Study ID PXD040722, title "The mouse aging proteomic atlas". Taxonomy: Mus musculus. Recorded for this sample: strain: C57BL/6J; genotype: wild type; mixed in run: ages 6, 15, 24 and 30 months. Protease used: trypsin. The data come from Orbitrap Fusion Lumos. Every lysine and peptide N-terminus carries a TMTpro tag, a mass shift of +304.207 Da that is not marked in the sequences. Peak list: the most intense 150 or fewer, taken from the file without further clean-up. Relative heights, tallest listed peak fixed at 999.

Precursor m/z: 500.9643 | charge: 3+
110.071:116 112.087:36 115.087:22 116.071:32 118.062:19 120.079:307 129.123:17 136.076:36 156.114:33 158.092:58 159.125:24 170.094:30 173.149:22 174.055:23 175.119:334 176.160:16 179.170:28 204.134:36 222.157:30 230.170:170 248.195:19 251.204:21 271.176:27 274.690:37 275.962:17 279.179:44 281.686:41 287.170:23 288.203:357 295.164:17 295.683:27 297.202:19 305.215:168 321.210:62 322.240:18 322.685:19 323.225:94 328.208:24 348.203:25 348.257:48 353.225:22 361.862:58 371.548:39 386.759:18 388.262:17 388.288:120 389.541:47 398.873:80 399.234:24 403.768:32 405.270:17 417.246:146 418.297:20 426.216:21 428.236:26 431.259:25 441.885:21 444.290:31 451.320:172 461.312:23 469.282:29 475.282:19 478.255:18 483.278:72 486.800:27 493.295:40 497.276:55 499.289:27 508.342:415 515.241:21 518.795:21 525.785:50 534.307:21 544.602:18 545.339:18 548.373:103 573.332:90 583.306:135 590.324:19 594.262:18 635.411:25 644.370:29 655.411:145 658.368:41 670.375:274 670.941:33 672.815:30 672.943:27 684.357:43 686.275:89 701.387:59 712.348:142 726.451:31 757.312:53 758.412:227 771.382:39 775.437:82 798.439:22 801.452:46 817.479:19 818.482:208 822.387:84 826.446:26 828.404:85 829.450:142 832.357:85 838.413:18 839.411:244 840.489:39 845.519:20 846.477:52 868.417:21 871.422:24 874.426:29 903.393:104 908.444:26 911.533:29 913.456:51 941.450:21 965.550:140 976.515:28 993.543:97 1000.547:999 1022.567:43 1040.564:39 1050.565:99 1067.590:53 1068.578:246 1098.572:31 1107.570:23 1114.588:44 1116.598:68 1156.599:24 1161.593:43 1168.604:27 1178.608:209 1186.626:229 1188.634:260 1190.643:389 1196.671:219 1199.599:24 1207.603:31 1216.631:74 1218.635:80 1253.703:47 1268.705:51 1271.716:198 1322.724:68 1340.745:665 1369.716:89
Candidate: REAGGAFGK (secure, 99%)
PTMs: only the fixed ones; Formula: C54[13C]14H111N15[15N]4O18; Calculated mass: 1499.8706 Da; Mass error: +0.3 ppm; Explained intensity: 24%; Bond coverage: 7 of 8; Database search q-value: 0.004; From protein: ATPase inhibitor, mitochondrial (Atp5if1, O35143); Location: 41-49; Termini: one end was not made by the enzyme
Assigned peaks: R-NH3 immonium at 112.087, F immonium at 120.079, b2-NH3++ at 287.170, b2++ at 295.683, intact tag at 305.215, b3-NH3++ at 322.685, y3++ at 328.208, y1+ at 451.320, b1+ at 461.312, b7++ at 497.276, y2+ at 508.342, b8++ at 525.785, b2-NH3+ at 573.332, b3-NH3+ at 644.370, y3+ at 655.411, b4-NH3+ at 701.387, y4+ at 726.451, b5-NH3+ at 758.412, b5+ at 775.437, a6+ at 818.482, b6-NH3+ at 829.450, y6+ at 840.489, b6+ at 846.477, y7+ at 911.533, a7+ at 965.550, b7-NH3+ at 976.515, b7+ at 993.543, y8-H2O+ at 1022.567, y8+ at 1040.564, b8+ at 1050.565